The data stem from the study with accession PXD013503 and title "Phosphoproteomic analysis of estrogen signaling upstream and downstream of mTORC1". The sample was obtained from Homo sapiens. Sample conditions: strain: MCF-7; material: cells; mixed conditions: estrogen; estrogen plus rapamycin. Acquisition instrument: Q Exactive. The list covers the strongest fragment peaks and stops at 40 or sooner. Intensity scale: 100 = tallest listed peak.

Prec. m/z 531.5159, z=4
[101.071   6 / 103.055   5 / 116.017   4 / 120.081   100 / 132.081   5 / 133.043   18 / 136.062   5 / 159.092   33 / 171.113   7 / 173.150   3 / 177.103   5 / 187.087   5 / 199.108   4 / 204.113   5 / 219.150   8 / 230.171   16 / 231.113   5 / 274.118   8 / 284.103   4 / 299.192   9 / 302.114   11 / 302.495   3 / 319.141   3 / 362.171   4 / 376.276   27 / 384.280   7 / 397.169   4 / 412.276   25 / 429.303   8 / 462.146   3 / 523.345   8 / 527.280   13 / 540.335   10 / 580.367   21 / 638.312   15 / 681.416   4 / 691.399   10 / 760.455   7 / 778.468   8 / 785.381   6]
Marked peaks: imm F at 120.081; imm W at 159.092; y1 at 376.276; b2-H3PO4 at 412.276; y3 at 580.367; imm C(cam) at 133.043; intact tag at 230.171; b3 at 638.312; internal DW at 302.114; b3-H3PO4 at 540.335; internal DW-CO at 274.118; y5 at 778.468; y2 at 523.345; internal PT-CO at 171.113; y5-H2O at 760.455; imm Q at 101.071; b4 at 785.381; internal FVD at 362.171; y4 at 681.416; internal PT at 199.108; b1 at 397.169; internal DWC(cam) at 462.146
Best match: (tmt)-S(ph)IQFVDWC(cam)PTGFK(tmt)
Confidence: near certain, 99%
Modifications: a TMT 6/10/11-plex tag on the N-terminus, phosphorylation on S1, carbamidomethylation on C8 and a TMT 6/10/11-plex tag on K13
Molecular formula: C90[13C]8H146N19[15N]2O27PS
Bond coverage: 8 of 12
Measured neutral mass: 2122.034 Da
Order not shown by the fragments: I2-Q3, V5-C8